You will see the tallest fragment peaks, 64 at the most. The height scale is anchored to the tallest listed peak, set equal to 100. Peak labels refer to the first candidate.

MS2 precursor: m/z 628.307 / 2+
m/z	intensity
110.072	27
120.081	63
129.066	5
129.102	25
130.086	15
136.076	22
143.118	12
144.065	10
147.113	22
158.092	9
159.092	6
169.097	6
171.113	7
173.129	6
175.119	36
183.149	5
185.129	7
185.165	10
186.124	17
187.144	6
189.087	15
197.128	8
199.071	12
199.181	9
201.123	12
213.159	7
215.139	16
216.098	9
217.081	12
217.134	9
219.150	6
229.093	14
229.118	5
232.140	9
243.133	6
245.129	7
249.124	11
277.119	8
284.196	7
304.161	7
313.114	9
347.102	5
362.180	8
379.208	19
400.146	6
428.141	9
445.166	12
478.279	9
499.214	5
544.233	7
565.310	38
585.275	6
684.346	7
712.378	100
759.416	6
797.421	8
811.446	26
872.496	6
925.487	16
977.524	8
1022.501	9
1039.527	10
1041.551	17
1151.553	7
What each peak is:
| m/z | ion |
|---|---|
| 175.119 | y1 |
| 379.208 | y3 |
| 478.279 | y4 |
| 565.310 | y5 |
| 712.378 | y6 |
| 811.446 | y7 |
| 925.487 | y8 |
| 1039.527 | y9 |
| 217.081 | b2 |
| 445.166 | b4 |
| 544.233 | b5 |
| 158.092 | y1-NH3 |
| 362.180 | y3-NH3 |
| 1022.501 | y9-NH3 |
| 199.071 | b2-H2O |
| 313.114 | b3-H2O |
| 428.141 | b4-NH3 |
| 189.087 | a2 |
| 216.098 | int. TN |
| 229.093 | int. NN |
| 120.081 | immonium F |
First choice: DTNNVFSVGFR
Estimated confidence: 99%
Mods: none | Formula: C55H82N16O18 | Matched intensity: 51% | Bonds covered: 8 of 10 | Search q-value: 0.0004 | Cleavage: one end was not made by the enzyme | Residues the ladder does not order: D1-T2, G9-F10

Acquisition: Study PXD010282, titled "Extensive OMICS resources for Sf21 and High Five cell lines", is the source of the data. Organisms in this study: Spodoptera frugiperda and Trichoplusia ni. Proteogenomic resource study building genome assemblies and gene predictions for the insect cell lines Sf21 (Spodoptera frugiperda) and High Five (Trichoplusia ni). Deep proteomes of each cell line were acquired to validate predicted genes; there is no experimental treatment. Sample details: strain: Sf21; material: cells; extract: tryptic peptides, high pH reversed-phase prefractionated; method: MaxQuant Andromeda peak list, HCD FTMS. Enzymatic digestion was performed using trypsin. Peaks come from MaxQuant's processed lists, in which most multiply charged fragments are given as 1+.